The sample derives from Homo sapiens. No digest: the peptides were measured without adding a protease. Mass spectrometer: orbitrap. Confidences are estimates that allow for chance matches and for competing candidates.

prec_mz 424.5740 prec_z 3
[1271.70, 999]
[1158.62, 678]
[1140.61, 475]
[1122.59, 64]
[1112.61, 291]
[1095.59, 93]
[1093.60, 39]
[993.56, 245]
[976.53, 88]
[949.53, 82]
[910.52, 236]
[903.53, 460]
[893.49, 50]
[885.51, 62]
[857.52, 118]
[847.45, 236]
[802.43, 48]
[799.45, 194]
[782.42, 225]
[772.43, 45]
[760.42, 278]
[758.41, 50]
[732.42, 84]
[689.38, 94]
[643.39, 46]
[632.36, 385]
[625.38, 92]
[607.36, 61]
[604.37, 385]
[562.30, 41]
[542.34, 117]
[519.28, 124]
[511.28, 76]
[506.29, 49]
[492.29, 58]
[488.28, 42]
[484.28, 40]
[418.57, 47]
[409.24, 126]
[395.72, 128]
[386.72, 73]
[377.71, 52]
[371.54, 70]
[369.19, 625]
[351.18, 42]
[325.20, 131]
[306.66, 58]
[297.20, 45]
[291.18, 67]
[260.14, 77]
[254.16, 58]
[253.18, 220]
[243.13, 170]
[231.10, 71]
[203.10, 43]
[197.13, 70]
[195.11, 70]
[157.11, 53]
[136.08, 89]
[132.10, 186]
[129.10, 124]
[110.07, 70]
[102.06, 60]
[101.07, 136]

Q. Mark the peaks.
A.
132.10  y1 +L
903.53  y8
254.16  b2 +RP
369.19  b3 +D
306.66  b5²⁺ +SR
782.42  b7 +LG
910.52  b8 +K
506.29  b9²⁺ +T
1140.61  b10 +E
243.13  y2-H2O
885.51  y8-H2O
351.18  b3-H2O
893.49  b8-NH3
993.56  b9-H2O
1122.59  b10-H2O
562.30  b10-NH3²⁺
1112.61  a10
418.57  precursor-H2O³⁺
1271.70  precursor
102.06  E immonium

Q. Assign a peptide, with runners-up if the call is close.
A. RPDSRLGKTEL
Probability correct: 99%

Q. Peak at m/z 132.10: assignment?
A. You are looking at y1 at m/z 132.10, which corresponds to the last residue (L), charge 1+.

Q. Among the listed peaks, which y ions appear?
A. y1 and y8.

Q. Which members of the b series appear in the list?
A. b2, b3, b5, b7, b8, b9 and b10.

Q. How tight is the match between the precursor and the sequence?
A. Compared with the calculated m/z (424.5737), the error amounts to +0.6 ppm.